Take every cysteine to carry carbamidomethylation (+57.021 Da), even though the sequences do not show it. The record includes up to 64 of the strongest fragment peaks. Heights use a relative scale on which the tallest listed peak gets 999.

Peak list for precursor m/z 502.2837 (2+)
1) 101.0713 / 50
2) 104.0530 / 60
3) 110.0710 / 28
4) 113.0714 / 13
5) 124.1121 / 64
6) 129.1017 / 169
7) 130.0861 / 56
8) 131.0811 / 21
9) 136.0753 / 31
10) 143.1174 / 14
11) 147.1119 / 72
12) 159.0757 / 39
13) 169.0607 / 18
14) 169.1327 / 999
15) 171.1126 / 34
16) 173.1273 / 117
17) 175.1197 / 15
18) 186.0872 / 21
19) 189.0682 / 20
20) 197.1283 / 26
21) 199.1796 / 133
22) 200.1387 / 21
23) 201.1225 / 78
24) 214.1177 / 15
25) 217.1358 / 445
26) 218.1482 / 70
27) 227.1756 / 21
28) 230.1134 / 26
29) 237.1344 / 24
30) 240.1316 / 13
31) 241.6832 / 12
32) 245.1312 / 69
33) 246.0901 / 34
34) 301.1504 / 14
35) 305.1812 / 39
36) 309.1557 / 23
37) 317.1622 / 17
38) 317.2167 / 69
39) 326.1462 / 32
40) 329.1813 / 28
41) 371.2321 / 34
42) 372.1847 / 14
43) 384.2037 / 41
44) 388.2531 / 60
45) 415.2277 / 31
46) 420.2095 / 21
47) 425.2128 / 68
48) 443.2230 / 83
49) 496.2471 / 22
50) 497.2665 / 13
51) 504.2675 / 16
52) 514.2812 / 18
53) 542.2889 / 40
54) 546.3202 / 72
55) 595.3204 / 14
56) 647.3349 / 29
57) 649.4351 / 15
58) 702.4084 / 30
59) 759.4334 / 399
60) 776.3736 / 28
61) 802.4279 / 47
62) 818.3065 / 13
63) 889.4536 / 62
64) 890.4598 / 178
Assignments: {"147.1119": "y1 +K", "218.1482": "y2 +A", "317.2167": "y3 +V", "388.2531": "y4 +A", "546.3202": "y6 +SA", "702.4084": "y8 +GV", "759.4334": "y9 +G", "890.4598": "y10 +M", "245.1312": "b2 +LM", "129.1017": "y1-18", "130.0861": "y1-17", "200.1387": "y2-18", "201.1225": "y2-17", "371.2321": "y4-17", "217.1358": "a2", "214.1177": "internal-GGV", "230.1134": "internal-SAA", "246.0901": "internal-MGG", "301.1504": "internal-GGVS", "329.1813": "internal-VSAA", "104.0530": "immonium M"}
Possible identities: {"LMGGVSAAVAK": "confident"}
Error: -0.4 ppm | Cleavages seen: 8 of 10 | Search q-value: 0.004 | Protein match: ADP/ATP translocase (DASC09_022960, A0AAV5QJW1) | Protein positions: 10-20 | Neutral mass: 1002.553 Da | Specificity: one end was not made by the enzyme | Order not shown by the fragments: G4-V5, S6-A7

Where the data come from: The sample derives from Saccharomycopsis capsularis. Conditions of this sample: strain: CBS 5064; material: cells; treatment: sporulation conditions; medium: YM agar; time: 24 days at 25 °C. Proteolytic enzyme: trypsin. Instrument for these spectra: Q Exactive. Where isotope peaks gave a fragment's charge, it was converted to its singly charged m/z.